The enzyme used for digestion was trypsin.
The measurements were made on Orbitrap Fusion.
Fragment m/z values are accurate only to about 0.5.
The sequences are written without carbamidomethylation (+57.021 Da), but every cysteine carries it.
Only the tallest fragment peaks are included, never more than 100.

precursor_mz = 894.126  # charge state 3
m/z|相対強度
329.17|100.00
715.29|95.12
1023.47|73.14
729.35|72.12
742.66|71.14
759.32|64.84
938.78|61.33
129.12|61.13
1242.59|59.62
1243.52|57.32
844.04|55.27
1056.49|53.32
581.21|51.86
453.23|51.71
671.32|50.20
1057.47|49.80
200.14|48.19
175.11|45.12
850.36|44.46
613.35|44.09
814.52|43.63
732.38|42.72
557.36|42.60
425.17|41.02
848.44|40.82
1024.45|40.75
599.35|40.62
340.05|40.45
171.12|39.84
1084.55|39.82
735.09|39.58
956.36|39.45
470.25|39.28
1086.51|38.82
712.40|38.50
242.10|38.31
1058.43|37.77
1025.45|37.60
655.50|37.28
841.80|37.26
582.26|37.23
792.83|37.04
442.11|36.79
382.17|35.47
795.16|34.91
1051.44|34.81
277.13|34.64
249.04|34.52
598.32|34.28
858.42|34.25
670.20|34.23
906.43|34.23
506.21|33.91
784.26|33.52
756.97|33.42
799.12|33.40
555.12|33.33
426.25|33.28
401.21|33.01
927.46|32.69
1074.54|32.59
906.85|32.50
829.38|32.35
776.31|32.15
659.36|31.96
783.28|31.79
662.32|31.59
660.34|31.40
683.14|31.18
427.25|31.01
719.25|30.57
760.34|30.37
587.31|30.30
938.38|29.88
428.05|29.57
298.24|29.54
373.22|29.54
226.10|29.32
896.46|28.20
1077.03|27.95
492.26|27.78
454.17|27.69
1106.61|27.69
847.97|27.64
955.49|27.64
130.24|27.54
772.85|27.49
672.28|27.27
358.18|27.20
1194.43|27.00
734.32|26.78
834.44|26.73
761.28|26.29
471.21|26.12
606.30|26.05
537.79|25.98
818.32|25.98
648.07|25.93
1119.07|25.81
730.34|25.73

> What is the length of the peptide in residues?
24 residues.

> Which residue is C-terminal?
Lysine, i.e. K.

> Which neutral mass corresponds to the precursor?
Applying (m/z − 1.00728) × 3 yields 2679.356 Da.

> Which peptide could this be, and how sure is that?
[-17.0265]-QEVIQVSSKPM[+15.9949]IVWTATLSSDHPK (near certain, 99%)

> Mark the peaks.
y1-H2O+	129.12
y2-H2O+	226.10
b3+	340.05
b4+	453.23
b9++	492.26
b5+	581.21
y6+	670.20
y12++	671.32
y7+	783.28
y15++	850.36
y9-NH3+	938.38
y9+	955.49
y10+	1056.49
y11+	1242.59
y11+ 13C	1243.52

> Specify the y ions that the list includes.
y6, y7, y9, y10, y11, y12 and y15.

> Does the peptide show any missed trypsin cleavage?
The peptide contains none.

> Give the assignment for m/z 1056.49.
Peak m/z 1056.49 -> y10+: the last 10 residues (TATLSSDHPK), charge 1+.